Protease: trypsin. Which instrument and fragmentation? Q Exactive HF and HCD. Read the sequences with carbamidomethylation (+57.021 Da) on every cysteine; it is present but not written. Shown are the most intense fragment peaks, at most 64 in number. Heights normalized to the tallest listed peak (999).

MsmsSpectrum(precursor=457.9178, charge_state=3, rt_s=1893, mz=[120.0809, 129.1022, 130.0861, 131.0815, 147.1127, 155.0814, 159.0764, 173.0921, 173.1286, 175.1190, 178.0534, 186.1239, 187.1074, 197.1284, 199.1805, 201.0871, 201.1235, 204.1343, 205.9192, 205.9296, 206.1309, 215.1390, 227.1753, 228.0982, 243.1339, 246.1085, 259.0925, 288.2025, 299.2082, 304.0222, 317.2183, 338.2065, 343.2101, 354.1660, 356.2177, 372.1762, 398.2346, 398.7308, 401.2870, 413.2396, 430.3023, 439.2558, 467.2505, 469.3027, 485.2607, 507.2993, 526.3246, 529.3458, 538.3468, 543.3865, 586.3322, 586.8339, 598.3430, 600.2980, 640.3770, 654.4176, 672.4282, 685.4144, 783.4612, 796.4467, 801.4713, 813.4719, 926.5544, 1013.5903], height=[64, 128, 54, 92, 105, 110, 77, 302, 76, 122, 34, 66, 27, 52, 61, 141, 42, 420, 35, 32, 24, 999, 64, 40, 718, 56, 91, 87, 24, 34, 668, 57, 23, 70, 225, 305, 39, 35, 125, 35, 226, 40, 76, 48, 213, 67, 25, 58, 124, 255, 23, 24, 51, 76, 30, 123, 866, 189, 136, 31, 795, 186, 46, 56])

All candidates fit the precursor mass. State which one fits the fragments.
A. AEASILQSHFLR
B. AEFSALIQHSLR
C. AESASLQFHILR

C, AESASLQFHILR. Matches among the b and y ions: 6 for A, 4 for B and 12 for C.

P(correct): 0.99
Ions assigned: 120.0809 (imm(F)), 173.0921 (a2+), 175.1190 (y1+), 201.0871 (b2+), 288.2025 (y2+), 343.2101 (y5++), 398.7308 (y6-NH3++), 401.2870 (y3+), 507.2993 (y8++), 538.3468 (y4+), 586.3322 (y10++), 586.8339 (y10++ 13C), 685.4144 (y5+), 796.4467 (y6-NH3+), 813.4719 (y6+), 926.5544 (y7+), 1013.5903 (y8+)
Likely also present: IEELILGK, 2+, precursor 457.78. Ions: 147.1127 (y1+), 204.1343 (y2+), 243.1339 (b2+), 317.2183 (y3+), 372.1762 (b3+), 430.3023 (y4+), 485.2607 (b4+), 543.3865 (y5+), 598.3430 (b5+), 672.4282 (y6+), 801.4713 (y7+)